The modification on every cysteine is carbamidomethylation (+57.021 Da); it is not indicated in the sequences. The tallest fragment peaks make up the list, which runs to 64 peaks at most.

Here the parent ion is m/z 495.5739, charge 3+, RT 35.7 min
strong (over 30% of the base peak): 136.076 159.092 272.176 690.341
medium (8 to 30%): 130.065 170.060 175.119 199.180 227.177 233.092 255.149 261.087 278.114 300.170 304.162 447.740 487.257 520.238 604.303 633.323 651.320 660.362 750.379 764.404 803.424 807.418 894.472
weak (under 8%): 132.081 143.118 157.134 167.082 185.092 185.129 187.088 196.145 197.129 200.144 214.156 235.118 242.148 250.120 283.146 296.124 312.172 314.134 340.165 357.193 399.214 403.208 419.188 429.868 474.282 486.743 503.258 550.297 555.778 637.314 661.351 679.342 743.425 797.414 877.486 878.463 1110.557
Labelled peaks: 175.119: y1, 474.282: y3, 660.362: y4, 797.414: y5, 399.214: y5 2+, 894.472: y6, 447.740: y6 2+, 1110.557: y8, 555.778: y8 2+, 604.303: y9 2+, 278.114: b2, 503.258: y7-H2O 2+, 261.087: b2-NH3, 250.120: a2, 296.124: int. PSE-H2O, 314.134: int. PSE, 136.076: Y immonium, 159.092: W immonium
Possible sequences:
1. YNPSEPHWWIR, probability 0.99
Elemental formula: C71H93N19O17
Mass error: +0.1 ppm
Order not fixed by the main ion series: Y1-N2, S4-E5, W9-I10
Likely interfering peptide: IAGLMAM(+15.99)IR (2+, m/z 496.28): 185.129: b2, 242.148: b3, 637.314: y5, 807.418: y7, 878.463: y8

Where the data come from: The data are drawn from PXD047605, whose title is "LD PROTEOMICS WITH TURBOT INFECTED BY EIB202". Taxon: Scophthalmus maximus. Recorded for this sample: material: liver lipid droplets; time: 48 hours post-injection; treatment: PBS injection (control). Digestion enzyme: trypsin. Which instrument and fragmentation? Q Exactive HF and HCD.